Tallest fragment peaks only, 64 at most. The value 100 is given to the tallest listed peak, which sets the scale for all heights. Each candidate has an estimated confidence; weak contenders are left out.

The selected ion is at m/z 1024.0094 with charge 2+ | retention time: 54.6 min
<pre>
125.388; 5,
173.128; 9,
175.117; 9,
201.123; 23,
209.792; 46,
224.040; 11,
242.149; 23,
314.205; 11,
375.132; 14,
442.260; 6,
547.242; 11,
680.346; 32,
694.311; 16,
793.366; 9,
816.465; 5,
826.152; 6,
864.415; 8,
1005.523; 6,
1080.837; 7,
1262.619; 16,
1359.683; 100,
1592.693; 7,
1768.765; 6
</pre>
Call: SLLQMDPPSTLAVFGGEER - 99%
Monoisotopic mass: 2046.0092 Da
Precursor mass error: -2.4 ppm
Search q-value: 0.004
Neutral mass: 2046.004 Da
Ions assigned:
<pre>
125.388; 5 = n/a,
173.128; 9 = a2,
175.117; 9 = y1,
201.123; 23 = b2,
209.792; 46 = n/a,
224.040; 11 = n/a,
242.149; 23 = int(LQ),
314.205; 11 = b3,
375.132; 14 = int(QMD),
442.260; 6 = b4,
547.242; 11 = y5,
680.346; 32 = y13^2+,
694.311; 16 = y6,
793.366; 9 = y7,
816.465; 5 = n/a,
826.152; 6 = n/a,
864.415; 8 = y8,
1005.523; 6 = n/a,
1080.837; 7 = n/a,
1262.619; 16 = y12,
1359.683; 100 = y13,
1592.693; 7 = n/a,
1768.765; 6 = n/a
</pre>

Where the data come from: Protease for the digest: trypsin. Instrument: Q Exactive HF.